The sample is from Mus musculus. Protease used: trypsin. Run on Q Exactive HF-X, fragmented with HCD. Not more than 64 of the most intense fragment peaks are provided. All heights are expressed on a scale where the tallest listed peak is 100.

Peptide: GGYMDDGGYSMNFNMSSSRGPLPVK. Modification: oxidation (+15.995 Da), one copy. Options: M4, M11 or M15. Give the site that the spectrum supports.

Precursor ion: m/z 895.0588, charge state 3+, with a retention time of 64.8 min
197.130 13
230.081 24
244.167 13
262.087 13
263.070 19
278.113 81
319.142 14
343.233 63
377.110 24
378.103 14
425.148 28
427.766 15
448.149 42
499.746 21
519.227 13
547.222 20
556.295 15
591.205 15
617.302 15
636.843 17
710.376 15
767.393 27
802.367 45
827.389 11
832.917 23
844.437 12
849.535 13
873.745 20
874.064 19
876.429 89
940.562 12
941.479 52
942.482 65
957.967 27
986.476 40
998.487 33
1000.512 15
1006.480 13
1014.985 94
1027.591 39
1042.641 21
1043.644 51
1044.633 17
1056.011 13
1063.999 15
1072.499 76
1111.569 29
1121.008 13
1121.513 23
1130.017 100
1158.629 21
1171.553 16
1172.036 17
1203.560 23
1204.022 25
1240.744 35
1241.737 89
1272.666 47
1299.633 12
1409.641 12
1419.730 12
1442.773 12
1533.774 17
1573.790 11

Fits M4, not M11: y16²⁺ at 876.429, y19²⁺ at 1014.985 and y21²⁺ at 1130.017. y16²⁺ at 876.429, y19²⁺ at 1014.985 and y21²⁺ at 1130.017: consistent with M4, not with M15. Modification site M4, peptide GGYM(ox)DDGGYSMNFNMSSSRGPLPVK.

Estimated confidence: 99%
Peak labels:
ion	m/z
y21²⁺	1130.017
y19²⁺	1014.985
y16²⁺	876.429
b3	278.113
y20²⁺	1072.499
y3	343.233
y12	1272.666
y18²⁺	986.476
y10	1027.591
b4	425.148
y17²⁺	957.967
y14²⁺	767.393
y15²⁺	832.917
y21-NH3²⁺	1121.513
y11	1158.629
int. M(ox)D	263.070
y12²⁺	636.843
y14	1533.774
b6-CH4SO	591.205
y13²⁺	710.376
y20-NH3²⁺	1063.999
y19-NH3²⁺	1006.480
int. PV	197.130
y21-H2O²⁺	1121.008
y13	1419.730
y9	940.562